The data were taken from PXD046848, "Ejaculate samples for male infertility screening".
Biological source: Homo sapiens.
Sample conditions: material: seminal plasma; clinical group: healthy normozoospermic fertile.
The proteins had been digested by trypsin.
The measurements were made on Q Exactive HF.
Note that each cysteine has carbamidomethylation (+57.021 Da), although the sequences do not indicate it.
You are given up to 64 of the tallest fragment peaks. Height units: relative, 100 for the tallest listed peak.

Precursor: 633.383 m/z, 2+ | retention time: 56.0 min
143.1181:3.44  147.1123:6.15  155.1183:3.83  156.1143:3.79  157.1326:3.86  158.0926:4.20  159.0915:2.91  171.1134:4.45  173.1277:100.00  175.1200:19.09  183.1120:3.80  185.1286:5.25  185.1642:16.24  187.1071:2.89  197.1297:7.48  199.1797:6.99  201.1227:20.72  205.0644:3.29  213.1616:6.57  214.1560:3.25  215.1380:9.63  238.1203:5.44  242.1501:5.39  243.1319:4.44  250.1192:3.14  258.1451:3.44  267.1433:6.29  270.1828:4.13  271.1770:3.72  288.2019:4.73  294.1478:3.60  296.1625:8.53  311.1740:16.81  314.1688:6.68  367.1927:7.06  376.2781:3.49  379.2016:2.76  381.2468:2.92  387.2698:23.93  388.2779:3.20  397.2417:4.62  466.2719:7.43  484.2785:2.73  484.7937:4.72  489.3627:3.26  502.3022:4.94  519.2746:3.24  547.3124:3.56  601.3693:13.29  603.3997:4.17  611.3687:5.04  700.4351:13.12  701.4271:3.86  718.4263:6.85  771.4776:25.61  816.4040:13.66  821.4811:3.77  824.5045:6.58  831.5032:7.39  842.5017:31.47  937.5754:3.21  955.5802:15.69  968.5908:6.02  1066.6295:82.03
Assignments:
- 1066.6295: y10-NH3
- 842.5017: y8
- 771.4776: y7
- 387.2698: y3
- 175.1200: y1
- 311.1740: b3
- 185.1642: int. VI-CO
- 955.5802: y9
- 601.3693: y5
- 700.4351: y6
- 314.1688: int. VVD
- 824.5045: y8-H2O
- 213.1616: int. VI
- 242.1501: int. QI
- 185.1286: int. IA
- 502.3022: y4
- 288.2019: y2
- 171.1134: int. AV
- 158.0926: y1-NH3
- 270.1828: int. AVV
- 157.1326: int. IA-CO
- 155.1183: a2
- 183.1120: b2
- 271.1770: y2-NH3
- 294.1478: b3-NH3
- 143.1181: int. AV-CO
- 214.1560: int. QI-CO
- 937.5754: y9-H2O
- 484.2785: y4-H2O
Suggested sequence: T(-h2o)VQIAAVVDVIR (confidence 80%)